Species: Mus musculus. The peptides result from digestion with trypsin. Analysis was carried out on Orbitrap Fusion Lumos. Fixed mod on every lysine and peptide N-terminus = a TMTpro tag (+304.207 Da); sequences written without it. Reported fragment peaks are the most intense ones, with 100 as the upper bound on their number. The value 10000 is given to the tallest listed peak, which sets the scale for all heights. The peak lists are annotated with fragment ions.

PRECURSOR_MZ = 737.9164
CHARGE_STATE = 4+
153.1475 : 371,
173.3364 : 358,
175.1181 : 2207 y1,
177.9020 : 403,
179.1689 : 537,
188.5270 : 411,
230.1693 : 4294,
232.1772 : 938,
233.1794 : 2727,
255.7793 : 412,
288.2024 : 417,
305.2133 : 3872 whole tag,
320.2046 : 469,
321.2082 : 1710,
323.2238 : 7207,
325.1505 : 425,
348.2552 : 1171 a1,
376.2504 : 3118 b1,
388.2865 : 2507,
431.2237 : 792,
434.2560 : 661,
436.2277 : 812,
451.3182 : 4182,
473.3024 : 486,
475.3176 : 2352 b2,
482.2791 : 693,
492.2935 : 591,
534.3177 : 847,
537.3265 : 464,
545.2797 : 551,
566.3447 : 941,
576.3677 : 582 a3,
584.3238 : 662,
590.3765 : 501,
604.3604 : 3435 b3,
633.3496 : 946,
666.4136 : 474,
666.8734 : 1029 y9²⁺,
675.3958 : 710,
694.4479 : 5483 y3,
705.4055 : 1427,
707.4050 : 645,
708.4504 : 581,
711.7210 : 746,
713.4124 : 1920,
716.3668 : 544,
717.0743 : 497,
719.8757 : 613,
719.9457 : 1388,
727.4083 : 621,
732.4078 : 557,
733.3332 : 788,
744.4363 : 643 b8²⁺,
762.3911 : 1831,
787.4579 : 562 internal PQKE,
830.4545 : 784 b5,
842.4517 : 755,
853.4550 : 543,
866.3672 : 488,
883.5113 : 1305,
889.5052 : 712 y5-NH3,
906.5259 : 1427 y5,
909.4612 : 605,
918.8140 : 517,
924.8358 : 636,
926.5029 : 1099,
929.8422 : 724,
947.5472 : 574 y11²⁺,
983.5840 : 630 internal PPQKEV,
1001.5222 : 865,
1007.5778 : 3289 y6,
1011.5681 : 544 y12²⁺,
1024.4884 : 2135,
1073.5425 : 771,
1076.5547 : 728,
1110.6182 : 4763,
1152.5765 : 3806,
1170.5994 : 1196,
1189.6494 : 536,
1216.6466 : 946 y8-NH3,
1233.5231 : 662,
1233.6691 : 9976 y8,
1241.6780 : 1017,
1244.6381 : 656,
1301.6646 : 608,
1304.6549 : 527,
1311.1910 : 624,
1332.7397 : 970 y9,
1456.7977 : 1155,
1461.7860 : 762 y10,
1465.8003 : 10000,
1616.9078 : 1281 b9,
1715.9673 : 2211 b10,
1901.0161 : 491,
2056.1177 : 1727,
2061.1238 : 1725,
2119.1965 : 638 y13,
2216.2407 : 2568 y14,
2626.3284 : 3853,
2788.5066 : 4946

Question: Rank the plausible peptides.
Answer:
#1 AVEEPPQKEVPETPDSKR [0.99]